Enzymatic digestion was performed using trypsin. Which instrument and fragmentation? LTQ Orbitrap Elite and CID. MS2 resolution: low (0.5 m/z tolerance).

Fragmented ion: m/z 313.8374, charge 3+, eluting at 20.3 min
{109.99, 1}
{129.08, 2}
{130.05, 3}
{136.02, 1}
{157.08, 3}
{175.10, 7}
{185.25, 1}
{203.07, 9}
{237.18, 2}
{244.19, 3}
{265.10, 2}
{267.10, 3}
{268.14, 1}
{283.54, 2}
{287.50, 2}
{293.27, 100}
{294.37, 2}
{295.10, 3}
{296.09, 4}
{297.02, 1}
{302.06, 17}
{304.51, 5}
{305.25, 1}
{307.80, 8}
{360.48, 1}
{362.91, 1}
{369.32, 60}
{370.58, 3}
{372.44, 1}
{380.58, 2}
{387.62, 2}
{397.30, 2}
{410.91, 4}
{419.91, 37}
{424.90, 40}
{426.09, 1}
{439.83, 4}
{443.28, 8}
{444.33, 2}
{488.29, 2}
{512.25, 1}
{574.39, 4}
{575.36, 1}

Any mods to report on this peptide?
Modifications to report: none.

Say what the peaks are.
244.19 y2 +PK
443.28 y4 +AK
574.39 y5 +M
369.32 y6(2+) +Y
419.91 y7(2+) +T
203.07 b2 +TT
397.30 b7(2+)
130.05 y1-NH3
175.10 a2
444.33 y4 13C
575.36 y5 13C

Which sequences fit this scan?
TTYMAKPK
Estimated confidence: very high

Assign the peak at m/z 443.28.
The signal at m/z 443.28 is annotated y4: the last 4 residues (AKPK), charge 1+.

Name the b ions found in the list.
b2 and b7.

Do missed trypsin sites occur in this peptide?
Zero missed sites.